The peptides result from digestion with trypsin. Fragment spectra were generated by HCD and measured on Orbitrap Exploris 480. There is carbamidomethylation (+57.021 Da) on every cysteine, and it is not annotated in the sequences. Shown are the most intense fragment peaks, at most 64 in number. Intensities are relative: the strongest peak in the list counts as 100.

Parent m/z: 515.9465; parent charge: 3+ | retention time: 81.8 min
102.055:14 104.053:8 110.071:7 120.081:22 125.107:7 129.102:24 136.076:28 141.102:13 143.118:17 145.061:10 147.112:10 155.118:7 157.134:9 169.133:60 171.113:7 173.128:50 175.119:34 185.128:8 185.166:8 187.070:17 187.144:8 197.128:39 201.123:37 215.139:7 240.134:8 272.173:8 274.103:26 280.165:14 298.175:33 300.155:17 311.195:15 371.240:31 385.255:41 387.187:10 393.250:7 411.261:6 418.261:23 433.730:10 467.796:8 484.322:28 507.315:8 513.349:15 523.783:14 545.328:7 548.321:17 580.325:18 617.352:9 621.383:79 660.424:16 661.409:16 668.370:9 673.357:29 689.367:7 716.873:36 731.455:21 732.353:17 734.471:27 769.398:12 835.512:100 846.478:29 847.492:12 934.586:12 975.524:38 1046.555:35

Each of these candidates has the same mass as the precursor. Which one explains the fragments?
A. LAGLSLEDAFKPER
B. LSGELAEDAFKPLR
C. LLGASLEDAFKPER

Choose B, LSGELAEDAFKPLR.

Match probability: 0.99
Peak assignments: {"y(1)": 175.119, "y(3)": 385.255, "y(4)": 513.349, "y(5)": 660.424, "y(6)": 731.455, "y(7)": 846.478, "y(8)": 975.524, "y(9)": 1046.555, "y(9) 2+": 523.783, "y(10) 2+": 580.325, "y(12) 2+": 673.357, "y(13) 2+": 716.873, "b(2)": 201.123, "b(4)": 387.187, "b(3)-H2O": 240.134, "a(2)": 173.128, "int. SGE": 274.103, "int. GEL": 300.155, "E immonium": 102.055, "F immonium": 120.081}